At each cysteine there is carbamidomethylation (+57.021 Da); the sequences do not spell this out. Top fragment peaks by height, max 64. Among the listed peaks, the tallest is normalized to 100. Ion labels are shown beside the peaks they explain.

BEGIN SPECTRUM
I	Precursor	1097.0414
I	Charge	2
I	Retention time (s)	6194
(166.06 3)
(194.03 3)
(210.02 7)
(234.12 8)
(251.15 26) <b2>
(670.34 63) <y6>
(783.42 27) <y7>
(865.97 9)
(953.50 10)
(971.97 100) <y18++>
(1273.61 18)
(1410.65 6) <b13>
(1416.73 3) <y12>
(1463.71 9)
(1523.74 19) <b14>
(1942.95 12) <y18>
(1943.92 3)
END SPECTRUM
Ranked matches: {"IHPGDAADKNLYDLPPEEAK": "60%"}
Observed mass: 2192.068 Da

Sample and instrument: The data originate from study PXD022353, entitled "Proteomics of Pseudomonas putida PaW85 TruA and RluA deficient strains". This one is from Pseudomonas putida KT2440. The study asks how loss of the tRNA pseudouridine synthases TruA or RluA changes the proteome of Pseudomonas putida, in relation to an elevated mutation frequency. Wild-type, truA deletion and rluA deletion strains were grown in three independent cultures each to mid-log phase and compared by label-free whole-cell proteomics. Recorded for this sample: strain: PaW85 (KT2440 isogenic); material: whole cells; genotype: rluA deletion; medium: M9 glucose + casamino acids; time: mid-log phase. The protease used was trypsin. Instrument of acquisition: LTQ Orbitrap XL.